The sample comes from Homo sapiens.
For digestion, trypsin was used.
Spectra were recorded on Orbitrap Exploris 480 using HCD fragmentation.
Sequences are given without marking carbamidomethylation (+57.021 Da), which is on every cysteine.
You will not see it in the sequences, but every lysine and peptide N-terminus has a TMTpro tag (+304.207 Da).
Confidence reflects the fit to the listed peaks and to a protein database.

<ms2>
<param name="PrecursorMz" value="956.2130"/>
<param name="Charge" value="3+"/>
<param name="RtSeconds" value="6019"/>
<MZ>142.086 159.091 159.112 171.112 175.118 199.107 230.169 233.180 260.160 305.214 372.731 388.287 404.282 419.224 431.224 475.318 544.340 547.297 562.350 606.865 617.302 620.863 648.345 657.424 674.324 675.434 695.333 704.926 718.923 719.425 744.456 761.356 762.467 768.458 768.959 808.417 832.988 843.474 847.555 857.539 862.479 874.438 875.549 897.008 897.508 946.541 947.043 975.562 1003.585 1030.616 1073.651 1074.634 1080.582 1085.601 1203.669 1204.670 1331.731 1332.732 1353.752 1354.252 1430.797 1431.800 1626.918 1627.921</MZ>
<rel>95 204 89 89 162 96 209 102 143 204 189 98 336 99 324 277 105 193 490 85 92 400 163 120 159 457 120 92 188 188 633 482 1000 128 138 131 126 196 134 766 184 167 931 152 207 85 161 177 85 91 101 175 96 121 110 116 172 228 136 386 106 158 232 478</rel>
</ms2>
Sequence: TECIKPVVQEVLTITPFQR [99%]
Modified residues: only the fixed ones
Molecular formula: C117[13C]14H218N28[15N]4O36S
Theoretical neutral mass: 2865.6283 Da
Precursor error: -3.9 ppm
Matched intensity: 30%
Stretches of unproven order: T1-C3, P6-V7, T13-I14, P16-Q18
Matched peaks: b5++ 620.863 | y14+ 1626.918 | y11+ iso1 1332.732 | b10++ iso1 897.508 | cleaved tag 305.214 | y4+ 547.297 | b7++ iso1 719.425 | b7++ 718.923 | y7+ 862.479 | y8+ 975.562 | y9+ 1074.634 | y11+ 1331.731 | y5+ 648.345 | y1+ 175.118 | b11++ iso1 947.043 | y12+ iso1 1431.800 | b10++ 897.008 | b8++ iso1 768.959 | b4+ 808.417 | b8++ 768.458 | b3+ 695.333 | y10+ iso1 1204.670 | y10+ 1203.669 | y12+ 1430.797 | b11++ 946.541